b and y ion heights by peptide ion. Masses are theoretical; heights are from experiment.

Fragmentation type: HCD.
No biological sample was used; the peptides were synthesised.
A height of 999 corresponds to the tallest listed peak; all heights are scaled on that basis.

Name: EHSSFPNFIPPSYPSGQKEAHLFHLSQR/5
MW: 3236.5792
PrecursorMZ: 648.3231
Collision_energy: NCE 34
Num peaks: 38
175.119 185 y1
214.122 91 y5+++
267.109 110 b2
303.178 41 y2
320.680 78 y5++
343.151 51 b6++
354.141 43 b3
390.210 151 y3
394.214 26 y6++
400.172 72 b7++
441.173 41 b4
450.756 43 y7++
473.706 158 b8++
503.294 167 y4
519.286 107 y8++
554.804 110 y9++
578.973 138 y15+++
588.241 255 b5
619.325 81 y10++
633.327 107 y16+++
640.353 251 y5
662.338 48 y17+++
683.373 87 y11++
694.689 277 y18+++
727.040 999 y19+++
775.913 62 y13++
787.421 340 y6
799.337 380 b7
819.429 116 y14++
867.955 467 y15++
900.505 131 y7
946.405 320 b8
993.003 125 y17++
1037.564 77 y8
1041.529 130 y18++
1059.489 44 b9
1108.601 35 y9
1237.644 37 y10

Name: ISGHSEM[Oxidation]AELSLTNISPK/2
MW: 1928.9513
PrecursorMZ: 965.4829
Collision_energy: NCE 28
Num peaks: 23
244.166 999 y2
331.198 812 y3
395.204 500 b4
482.236 159 b5
558.325 129 y5
611.278 327 b6
659.372 341 y6
758.314 177 b7
772.456 126 y7
829.351 287 b8
836.914 546 y15++
843.904 100 b16++
859.488 396 y8
865.425 670 y16++
908.941 471 y17++
958.393 166 b9
972.572 330 y9
1071.478 275 b10
1101.615 126 y10
1172.652 142 y11
1319.688 128 y12
1448.730 111 y13
1535.762 397 y14

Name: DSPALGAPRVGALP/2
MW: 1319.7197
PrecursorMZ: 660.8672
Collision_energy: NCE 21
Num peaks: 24
116.071 249 y1
203.066 11 b2
229.155 73 y2
300.119 16 b3
300.192 6 y3
357.213 7 y4
371.156 286 b4
475.793 6 y10++
484.240 437 b5
541.262 83 b6
546.793 113 b12++
559.838 999 y12++
603.336 449 b13++
612.299 231 b7
709.436 368 y7
780.473 120 y8
837.494 768 y9
865.453 8 b9
950.578 135 y10
964.521 18 b10
1021.615 32 y11
1092.580 92 b12
1118.668 11 y12
1205.664 206 b13

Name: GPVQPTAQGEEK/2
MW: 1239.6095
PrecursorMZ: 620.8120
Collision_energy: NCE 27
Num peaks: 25
147.113 13 y1
155.081 169 b2
254.150 206 b3
276.155 25 y2
381.685 5 y7++
382.208 291 b4
405.198 4 y3
430.211 24 y8++
462.219 49 y4
479.261 7 b5
494.241 39 y9++
543.775 4 y10++
580.309 5 b6
590.278 29 y5
592.301 37 y11++
651.346 8 b7
661.315 27 y6
762.363 38 y7
779.405 8 b8
836.426 3 b9
859.416 999 y8
965.469 10 b10
987.474 110 y9
1086.543 54 y10
1094.511 8 b11

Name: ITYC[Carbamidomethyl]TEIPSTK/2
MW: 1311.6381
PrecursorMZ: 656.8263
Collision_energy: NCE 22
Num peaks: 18
147.113 31 y1
215.139 484 b2
335.193 33 y3
378.202 33 b3
432.245 966 y4
468.229 98 y8++
538.233 100 b4
545.329 151 y5
549.760 999 y9++
600.284 203 y10++
639.281 29 b5
674.372 165 y6
768.323 183 b6
775.420 472 y7
881.407 168 b7
935.450 579 y8
1098.514 901 y9
1199.561 274 y10

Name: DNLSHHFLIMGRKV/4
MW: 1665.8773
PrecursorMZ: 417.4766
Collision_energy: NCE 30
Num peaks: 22
118.086 176 y1
230.077 272 b2
295.676 117 y5++
352.218 120 y6++
367.551 70 y9+++
402.282 20 y3
413.238 163 y10+++
426.193 16 b7++
442.248 229 y11+++
459.304 496 y4
479.943 103 y12+++
482.294 62 y8++
539.277 26 b9++
550.823 209 y9++
590.344 999 y5
619.353 116 y10++
662.869 78 y11++
703.428 416 y6
704.311 25 b6
816.512 85 y7
963.581 52 y8
1100.640 26 y9

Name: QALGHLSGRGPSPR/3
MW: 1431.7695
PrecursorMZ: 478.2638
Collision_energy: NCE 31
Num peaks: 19
175.119 74 y1
200.103 93 b2
228.632 11 y4++
272.172 31 y2
313.187 42 b3
335.193 10 y6++
359.204 16 y3
363.704 56 y7++
407.220 313 y8++
456.257 37 y4
463.762 606 y9++
507.267 25 b5
513.278 83 y5
532.291 284 y10++
560.802 911 y11++
617.344 999 y12++
629.836 26 b13++
652.863 215 y13++
813.433 10 y8

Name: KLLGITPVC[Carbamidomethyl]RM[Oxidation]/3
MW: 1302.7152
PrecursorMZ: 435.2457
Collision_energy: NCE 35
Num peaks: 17
166.053 98 y1
241.596 29 y3++
242.186 50 b2
291.130 20 y4++
313.715 66 b6++
322.154 55 y2
339.657 999 y5++
355.270 88 b3
362.242 10 b7++
390.181 83 y6++
412.292 340 b4
482.185 794 y3
525.376 806 b5
581.253 481 y4
626.424 270 b6
678.306 758 y5
779.354 15 y6